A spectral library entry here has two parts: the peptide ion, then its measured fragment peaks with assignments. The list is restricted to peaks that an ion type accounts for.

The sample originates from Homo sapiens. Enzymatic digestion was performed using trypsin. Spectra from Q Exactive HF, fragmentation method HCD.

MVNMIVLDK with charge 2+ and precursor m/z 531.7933
129.102[16.2%](y1-H2O+)  130.087[7.4%](y1-NH3+)  147.113[12.9%](y1+)
185.165[6.6%](IV-CO internal)  203.121[100.0%](a2+)  213.159[5.3%](IV internal)
217.137[12.6%](MI-CO internal)  218.096[6.3%](NM-CO internal)  231.116[19.2%](b2+)
245.132[7.5%](MI internal)  246.091[15.2%](NM internal)  262.140[13.3%](y2+)
345.159[17.7%](b3+)  359.174[33.5%](NMI internal)  375.224[22.3%](y3+)
458.243[17.0%](VNMI internal)  474.292[23.3%](y4+)  587.376[12.3%](y5+)
718.415[9.7%](y6+)  832.458[36.6%](y7+)  931.528[8.1%](y8+)
Probability correct: 0.90